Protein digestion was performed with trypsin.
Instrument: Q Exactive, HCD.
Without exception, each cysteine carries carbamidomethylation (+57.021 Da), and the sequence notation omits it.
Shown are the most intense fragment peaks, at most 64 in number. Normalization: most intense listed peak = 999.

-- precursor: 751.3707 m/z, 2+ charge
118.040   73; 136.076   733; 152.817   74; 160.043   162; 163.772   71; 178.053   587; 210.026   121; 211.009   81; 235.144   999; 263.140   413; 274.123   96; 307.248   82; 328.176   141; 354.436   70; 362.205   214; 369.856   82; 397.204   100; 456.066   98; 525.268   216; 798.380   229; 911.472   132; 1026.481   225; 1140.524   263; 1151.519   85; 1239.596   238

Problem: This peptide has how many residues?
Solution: The peptide has 12 residues.

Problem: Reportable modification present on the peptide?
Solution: None to report.

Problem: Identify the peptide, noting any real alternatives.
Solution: YVVNDLCLYTNK (confidence 99%)

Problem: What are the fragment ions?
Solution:
immonium Y	136.08
a2+	235.14
b2+	263.14
int. LC	274.12
b3+	362.21
y4+	525.27
y6+	798.38
y7+	911.47
y8+	1026.48
b9+	1140.52
y10+	1239.60

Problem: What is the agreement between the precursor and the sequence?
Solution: The theoretical m/z is 751.3714, which gives an error of -0.9 ppm.

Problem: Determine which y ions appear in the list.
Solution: y4, y6, y7, y8 and y10.

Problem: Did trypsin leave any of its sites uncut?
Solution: Count: 0.